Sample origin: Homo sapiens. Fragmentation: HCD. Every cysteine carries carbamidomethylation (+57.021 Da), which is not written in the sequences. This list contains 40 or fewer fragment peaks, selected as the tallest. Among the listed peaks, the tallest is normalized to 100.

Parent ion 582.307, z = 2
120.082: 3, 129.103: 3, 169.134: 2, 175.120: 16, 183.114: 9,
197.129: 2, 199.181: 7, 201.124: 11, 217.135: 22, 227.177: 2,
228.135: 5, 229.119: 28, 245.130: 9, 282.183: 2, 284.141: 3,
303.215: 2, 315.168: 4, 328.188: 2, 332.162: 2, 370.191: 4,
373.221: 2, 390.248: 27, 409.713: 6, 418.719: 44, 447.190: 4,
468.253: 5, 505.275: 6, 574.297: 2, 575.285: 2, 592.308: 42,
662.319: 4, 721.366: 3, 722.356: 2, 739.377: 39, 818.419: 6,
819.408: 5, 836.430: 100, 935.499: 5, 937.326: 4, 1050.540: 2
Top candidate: LN[Deamidated]VPFSDSKR (near certain)
Mods: deamidation on N2 | Elemental formula: C51H82N14O17 | Calculated mass: 1162.5982 Da | Backbone bonds with an ion: 8 of 9 | From protein: Protein-arginine deiminase type-1 (PADI1, Q9ULC6) | Location: 201-210 | Protein's organism: Homo sapiens | Observed mass: 1162.599 Da | Order not fixed by the main ion series: L1-N2
What each peak is: 175.120 -> y1 +R, 303.215 -> y2 +K, 390.248 -> y3 +S, 505.275 -> y4 +D, 592.308 -> y5 +S, 739.377 -> y6 +F, 370.191 -> y6++, 836.430 -> y7 +P, 418.719 -> y7++, 935.499 -> y8 +V, 468.253 -> y8++, 229.119 -> b2 +LN[Deamidated], 328.188 -> b3 +V, 373.221 -> y3-NH3, 574.297 -> y5-H2O, 575.285 -> y5-NH3, 721.366 -> y6-H2O, 722.356 -> y6-NH3, 818.419 -> y7-H2O, 819.408 -> y7-NH3, 409.713 -> y7-H2O++, 201.124 -> a2, 169.134 -> internal VP-CO, 197.129 -> internal VP, 217.135 -> internal PF-CO, 245.130 -> internal PF, 332.162 -> internal PFS, 447.190 -> internal PFSD, 662.319 -> internal PFSDSK, 120.082 -> imm. F